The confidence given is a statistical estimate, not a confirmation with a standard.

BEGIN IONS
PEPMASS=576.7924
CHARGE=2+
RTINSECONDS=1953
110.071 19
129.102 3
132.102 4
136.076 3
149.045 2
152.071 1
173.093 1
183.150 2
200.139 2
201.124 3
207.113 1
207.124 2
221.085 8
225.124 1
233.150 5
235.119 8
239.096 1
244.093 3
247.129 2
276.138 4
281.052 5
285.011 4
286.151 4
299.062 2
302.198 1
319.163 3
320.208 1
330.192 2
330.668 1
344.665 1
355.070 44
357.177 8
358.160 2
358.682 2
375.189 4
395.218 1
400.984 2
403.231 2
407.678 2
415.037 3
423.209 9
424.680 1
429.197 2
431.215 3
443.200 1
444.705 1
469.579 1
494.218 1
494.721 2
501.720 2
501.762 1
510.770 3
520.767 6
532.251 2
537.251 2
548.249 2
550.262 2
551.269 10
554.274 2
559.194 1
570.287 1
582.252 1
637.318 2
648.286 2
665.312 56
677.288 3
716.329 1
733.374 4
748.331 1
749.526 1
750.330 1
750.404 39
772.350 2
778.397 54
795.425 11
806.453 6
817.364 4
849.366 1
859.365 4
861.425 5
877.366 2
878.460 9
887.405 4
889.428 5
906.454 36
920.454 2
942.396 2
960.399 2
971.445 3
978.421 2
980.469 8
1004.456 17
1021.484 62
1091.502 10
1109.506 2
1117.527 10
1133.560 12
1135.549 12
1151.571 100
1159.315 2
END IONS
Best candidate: REHQNIQDL (confidence 99%)
PTMs: none; Chemical formula: C47H77N17O17; Calculated mass: 1151.5683 Da; Intensity explained: 48%; Source protein: Uveal autoantigen with coiled-coil domains and ankyrin repeats (UACA, Q9BZF9); Residues: 291-299; Taxon: Homo sapiens; Order not shown by the fragments: R1-E2
Assigned peaks: 110.071 = Imm-H, 132.102 = y1, 244.093 = internal QD, 247.129 = y2, 276.138 = b4^2, 286.151 = b2, 357.177 = y3-18, 358.160 = y3-17, 375.189 = y3, 395.218 = a3, 423.209 = b3, 551.269 = b4, 637.318 = a5, 648.286 = b5-17, 665.312 = b5, 750.404 = a6, 778.397 = b6, 878.460 = a7, 889.428 = b7-17, 906.454 = b7, 1004.456 = b8-17, 1021.484 = b8

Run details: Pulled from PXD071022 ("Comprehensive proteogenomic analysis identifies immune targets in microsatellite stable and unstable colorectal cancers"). Material from Homo sapiens was analysed. Recorded for this sample: material: primary tumor tissue (large intestine); clinical group: colorectal adenocarcinoma; extract: HLA class I peptides (W6/32 immunoprecipitation). Undigested sample; no protease applied. Measured on Orbitrap Ascend.